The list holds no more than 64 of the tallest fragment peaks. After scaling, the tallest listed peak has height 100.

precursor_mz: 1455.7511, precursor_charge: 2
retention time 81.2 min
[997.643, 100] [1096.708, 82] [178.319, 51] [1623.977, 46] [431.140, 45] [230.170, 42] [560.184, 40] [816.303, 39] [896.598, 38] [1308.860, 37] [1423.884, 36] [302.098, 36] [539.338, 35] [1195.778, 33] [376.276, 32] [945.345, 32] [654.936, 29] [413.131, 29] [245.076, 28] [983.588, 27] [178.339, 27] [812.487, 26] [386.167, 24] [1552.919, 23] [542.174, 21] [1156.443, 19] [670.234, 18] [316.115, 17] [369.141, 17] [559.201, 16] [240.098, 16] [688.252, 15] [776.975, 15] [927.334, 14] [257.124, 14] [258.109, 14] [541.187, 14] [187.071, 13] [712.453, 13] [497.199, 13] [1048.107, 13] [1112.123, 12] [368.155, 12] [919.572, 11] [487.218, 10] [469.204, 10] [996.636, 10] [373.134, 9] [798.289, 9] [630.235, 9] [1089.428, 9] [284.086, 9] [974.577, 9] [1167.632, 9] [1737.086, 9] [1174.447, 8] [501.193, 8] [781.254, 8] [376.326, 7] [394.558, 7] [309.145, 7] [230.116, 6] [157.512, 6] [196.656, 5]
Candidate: (+42.01)-SGEDEQQEQTIAEDLVVTK(+229.16)YK(+229.16)
Confidence: 0.99
Calculated monoisotopic mass: 2909.4912 Da | Mass error: -1.2 ppm | Matched intensity: 79% | Backbone bonds with an ion: 18 of 20 | Protein match: Proliferation-associated protein 2G4 (PA2G4, Q9UQ80) | Taxon: Homo sapiens | Neutral mass: 2909.488 Da | Residues the ladder does not order: S1-G2, Q9-T10
Interpreted peaks: b2 187.071, QT internal 230.116, whole tag 230.170, EQ-H2O internal 240.098, ED internal 245.076, QQ internal 257.124, EQ internal 258.109, GED-H2O internal 284.086, GED internal 302.098, b3 316.115, EQQ-H2O internal 368.155, DEQ internal 373.134, y1 376.276, EQQ internal 386.167, b4-H2O 413.131, b4 431.140, QEQT internal 487.218, DEQQ internal 501.193, y2 539.338, b5-H2O 542.174, b5 560.184, b6-H2O 670.234, b6 688.252, b7-H2O 798.289, y10^2 812.487, b7 816.303, y3 896.598, b8-H2O 927.334, b8 945.345, y13-H2O^2 974.577, y13^2 983.588, y4 997.643, y14^2 1048.107, y5 1096.708, y15^2 1112.123, b10-H2O 1156.443, y16-NH3^2 1167.632, b10 1174.447, y6 1195.778, y7 1308.860, y8 1423.884, y9 1552.919, y10 1623.977

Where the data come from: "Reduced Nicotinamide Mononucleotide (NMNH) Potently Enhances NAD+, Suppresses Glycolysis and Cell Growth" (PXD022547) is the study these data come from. This one is from Homo sapiens. Sample conditions: material: cultured cells. Cleavage enzyme: trypsin. These are HCD spectra acquired on Orbitrap Fusion Lumos.